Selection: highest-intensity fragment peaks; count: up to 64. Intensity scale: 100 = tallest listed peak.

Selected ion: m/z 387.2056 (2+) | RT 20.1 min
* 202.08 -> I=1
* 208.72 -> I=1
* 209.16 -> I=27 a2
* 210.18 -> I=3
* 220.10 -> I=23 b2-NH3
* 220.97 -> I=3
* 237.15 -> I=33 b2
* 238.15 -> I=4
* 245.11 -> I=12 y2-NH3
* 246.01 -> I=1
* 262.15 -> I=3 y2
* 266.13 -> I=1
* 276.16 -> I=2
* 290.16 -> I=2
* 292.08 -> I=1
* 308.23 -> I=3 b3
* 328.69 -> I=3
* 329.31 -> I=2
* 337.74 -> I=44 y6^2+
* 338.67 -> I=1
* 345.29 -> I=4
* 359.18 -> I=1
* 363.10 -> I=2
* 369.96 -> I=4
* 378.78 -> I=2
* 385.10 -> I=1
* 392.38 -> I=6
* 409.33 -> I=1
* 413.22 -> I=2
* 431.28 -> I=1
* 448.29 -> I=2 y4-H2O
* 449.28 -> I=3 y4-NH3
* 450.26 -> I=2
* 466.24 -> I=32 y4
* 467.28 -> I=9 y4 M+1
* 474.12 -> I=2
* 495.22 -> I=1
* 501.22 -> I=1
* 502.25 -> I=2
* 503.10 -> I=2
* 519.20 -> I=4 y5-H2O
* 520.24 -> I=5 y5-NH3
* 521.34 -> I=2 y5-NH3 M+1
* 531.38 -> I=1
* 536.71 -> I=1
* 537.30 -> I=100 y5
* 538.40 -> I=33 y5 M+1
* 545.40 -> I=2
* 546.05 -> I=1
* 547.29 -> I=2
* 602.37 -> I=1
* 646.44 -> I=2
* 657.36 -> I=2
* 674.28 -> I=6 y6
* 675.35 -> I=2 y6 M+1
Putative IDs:
1) VHAGFSR: 0.99
Mods: none
Formula: C34H52N12O9
Calculated monoisotopic mass: 772.3980 Da
Precursor mass error: -1.8 ppm
Explained intensity: 83%
Cleavages seen: 4 of 6
Observed mass: 772.397 Da
Order not fixed by the main ion series: G4-F5, S6-R7

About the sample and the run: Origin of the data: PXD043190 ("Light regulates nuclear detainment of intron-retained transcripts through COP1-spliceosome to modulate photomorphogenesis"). In terms of species, the sample is from Arabidopsis thaliana. Experimental condition: genotype: DCS5 overexpression (YFP tag); treatment: immunoprecipitation bait DCS5 (YFP tag). enzyme=trypsin. Tandem mass spectra were obtained on Orbitrap Fusion by means of HCD fragmentation. The fragment scans are low resolution (about ±0.5 m/z).